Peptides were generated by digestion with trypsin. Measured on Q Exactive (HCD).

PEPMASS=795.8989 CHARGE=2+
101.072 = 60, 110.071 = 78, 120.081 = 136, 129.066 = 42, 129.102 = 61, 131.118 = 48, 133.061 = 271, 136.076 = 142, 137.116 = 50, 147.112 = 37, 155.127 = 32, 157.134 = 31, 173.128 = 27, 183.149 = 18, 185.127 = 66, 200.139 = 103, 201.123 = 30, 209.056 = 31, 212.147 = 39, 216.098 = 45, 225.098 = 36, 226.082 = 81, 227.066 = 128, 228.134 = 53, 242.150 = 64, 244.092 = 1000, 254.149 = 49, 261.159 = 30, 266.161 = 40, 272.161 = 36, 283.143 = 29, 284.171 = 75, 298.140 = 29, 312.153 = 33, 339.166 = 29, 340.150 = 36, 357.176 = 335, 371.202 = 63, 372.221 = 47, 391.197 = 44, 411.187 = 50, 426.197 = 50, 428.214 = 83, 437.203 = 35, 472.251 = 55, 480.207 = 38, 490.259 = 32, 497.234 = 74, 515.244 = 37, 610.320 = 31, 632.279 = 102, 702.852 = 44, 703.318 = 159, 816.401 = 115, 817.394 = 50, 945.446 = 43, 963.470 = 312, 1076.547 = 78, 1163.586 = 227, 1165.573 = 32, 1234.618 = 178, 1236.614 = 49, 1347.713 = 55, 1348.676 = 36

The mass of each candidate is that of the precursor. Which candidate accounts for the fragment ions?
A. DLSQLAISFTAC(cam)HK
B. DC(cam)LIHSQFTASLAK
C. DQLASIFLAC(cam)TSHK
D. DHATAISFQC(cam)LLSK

C, sequence DQLASIFLAC(cam)TSHK. Count of matched b and y ions: 5 for A, 1 for B, 16 for C and 1 for D.

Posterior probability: 99%
Peak assignments:
- 147.112: y1
- 284.171: y2
- 371.202: y3
- 472.251: y4
- 632.279: y5
- 703.318: y6
- 816.401: y7
- 963.470: y8
- 1076.547: y9
- 1163.586: y10
- 1234.618: y11
- 1347.713: y12
- 244.092: b2
- 357.176: b3
- 428.214: b4
- 515.244: b5
- 129.102: y1-H2O
- 266.161: y2-H2O
- 226.082: b2-H2O
- 227.066: b2-NH3
- 339.166: b3-H2O
- 340.150: b3-NH3
- 411.187: b4-NH3
- 497.234: b5-H2O
- 610.320: b6-H2O
- 216.098: a2
- 157.134: internal LA-CO
- 173.128: internal SI-CO
- 185.127: internal LA
- 201.123: internal SI
- 225.098: internal SH
- 242.150: internal QL
- 254.149: internal LAS-H2O
- 261.159: internal IF
- 272.161: internal LAS
- 101.072: Q immonium
- 110.071: H immonium
- 120.081: F immonium